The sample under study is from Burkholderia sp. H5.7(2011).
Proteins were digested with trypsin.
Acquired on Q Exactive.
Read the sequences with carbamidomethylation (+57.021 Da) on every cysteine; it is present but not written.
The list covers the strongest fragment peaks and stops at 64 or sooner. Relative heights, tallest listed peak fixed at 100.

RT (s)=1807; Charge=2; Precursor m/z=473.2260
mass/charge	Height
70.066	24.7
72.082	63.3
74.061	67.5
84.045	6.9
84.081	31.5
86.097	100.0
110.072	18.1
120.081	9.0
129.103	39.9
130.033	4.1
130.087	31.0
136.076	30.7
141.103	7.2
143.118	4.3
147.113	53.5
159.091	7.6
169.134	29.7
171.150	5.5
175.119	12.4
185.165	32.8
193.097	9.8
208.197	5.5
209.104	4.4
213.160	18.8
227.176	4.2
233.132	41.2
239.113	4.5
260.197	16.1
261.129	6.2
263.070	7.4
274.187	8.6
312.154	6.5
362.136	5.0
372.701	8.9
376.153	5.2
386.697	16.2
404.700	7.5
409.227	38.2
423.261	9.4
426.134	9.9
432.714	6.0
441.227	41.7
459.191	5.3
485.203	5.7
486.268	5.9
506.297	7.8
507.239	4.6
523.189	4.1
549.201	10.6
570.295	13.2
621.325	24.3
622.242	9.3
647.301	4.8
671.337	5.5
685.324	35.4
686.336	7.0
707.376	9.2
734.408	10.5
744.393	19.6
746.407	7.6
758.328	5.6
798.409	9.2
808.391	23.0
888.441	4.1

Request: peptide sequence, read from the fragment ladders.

The precursor at m/z 473.2260, charge 2+, has a neutral mass of 944.437 Da.

y series | from C-terminus | start H2O + H+ (19.018):
y1 147.113: +128.095 = K
y2 260.197: +113.084 = L/I
y3 423.261: +163.064 = Y
y4 570.295: +147.034 = M(+15.99)
y5 685.324: +115.029 = D
y6 798.409: +113.085 = L/I
Subtract the last y ion from the whole peptide (MH+): 147.04 = M(+15.99)

b ladder from the N-terminus, baseline proton = 1.007:
b2 261.129: +260.122 = possibly L/I + M(+15.99), or P + Y (order not shown)
b3 376.153: +115.024 = D
b4 523.189: +147.036 = M(+15.99)
How far from the last b ion to MH+ minus water? 404.25 = unidentified residues

The match is the peptide M[Oxidation]LDM[Oxidation]YLK. Its calculated mass is 944.435 Da. The masses do not tell L from I, so that choice is not read from the ladders.

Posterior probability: 0.99
Fragment annotation:
* 84.081 = imm(K-NH3)
* 86.097 = imm(L/I)
* 129.103 = y1-H2O
* 130.087 = y1-NH3
* 136.076 = imm(Y)
* 147.113 = y1
* 233.132 = a2
* 260.197 = y2
* 261.129 = b2
* 312.154 = b3-CH4SO
* 376.153 = b3
* 423.261 = y3
* 426.134 = internal DM[Oxidation]Y
* 441.227 = p-CH4SO++
* 459.191 = b4-CH4SO
* 506.297 = y4-CH4SO
* 523.189 = b4
* 570.295 = y4
* 621.325 = y5-CH4SO
* 685.324 = y5
* 734.408 = y6-CH4SO
* 798.409 = y6